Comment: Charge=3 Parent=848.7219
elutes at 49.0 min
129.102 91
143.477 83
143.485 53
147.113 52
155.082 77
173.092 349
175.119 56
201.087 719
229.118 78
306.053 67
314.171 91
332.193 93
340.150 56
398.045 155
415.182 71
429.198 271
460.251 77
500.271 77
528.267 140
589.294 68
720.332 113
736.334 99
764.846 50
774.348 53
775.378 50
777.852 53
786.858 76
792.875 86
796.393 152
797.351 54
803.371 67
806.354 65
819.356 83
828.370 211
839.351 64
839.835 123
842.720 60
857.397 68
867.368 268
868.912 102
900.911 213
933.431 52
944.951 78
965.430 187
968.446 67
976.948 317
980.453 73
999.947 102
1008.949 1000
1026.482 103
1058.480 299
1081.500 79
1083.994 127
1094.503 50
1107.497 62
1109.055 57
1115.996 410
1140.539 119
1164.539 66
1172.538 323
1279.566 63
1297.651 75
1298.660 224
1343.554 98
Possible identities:
- AELDVSESELKDM[+15.9949]TIM[+15.9949]MEQGQK: 0.90
- AELDVSESELKDM[+15.9949]TIMM[+15.9949]EQGQK: 0.05
These differ only in where the modification sits.
Modified residues: oxidation on M13 and oxidation on M16
Elemental formula: C103H174N26O42S3
Error: -0.1 ppm
Matched intensity: 75%
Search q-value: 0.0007
Taxon: Caenorhabditis elegans
Measured neutral mass: 2543.144 Da
Stretches of unproven order: A1-E2, D12-M13, G20-Q21
Fragment ions, assuming the first: 147.11 y1; 332.19 y3; 460.25 y4; 589.29 y5; 720.33 y6; 867.37 y7; 980.45 y8; 1081.50 y9; 1343.55 y11; 736.33 y12^2+; 792.88 y13^2+; 857.40 y14^2+; 900.91 y15^2+; 965.43 y16^2+; 1008.95 y17^2+; 1058.48 y18^2+; 1116.00 y19^2+; 1172.54 y20^2+; 201.09 b2; 314.17 b3; 429.20 b4; 528.27 b5; 129.10 y1-H2O; 803.37 y7-CH4SO; 1164.54 y10-CH4SO; 1279.57 y11-CH4SO; 868.91 y15-CH4SO^2+; 933.43 y16-CH4SO^2+; 976.95 y17-CH4SO^2+; 999.95 y17-H2O^2+; 1026.48 y18-CH4SO^2+; 1083.99 y19-CH4SO^2+; 1140.54 y20-CH4SO^2+; 774.35 b14-NH3^2+; 173.09 a2; 500.27 a5; 842.72 parent-H2O^3+; 229.12 LD internal

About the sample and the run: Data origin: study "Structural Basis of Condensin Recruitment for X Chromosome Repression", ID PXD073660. Sample from Caenorhabditis elegans. Recorded for this sample: treatment: BS3 cross-linking; dose: 0.5 mM BS3; extract: in-gel trypsin digest of cross-linked bands. Digestion enzyme: trypsin. The mass spectrometer was Orbitrap Ascend.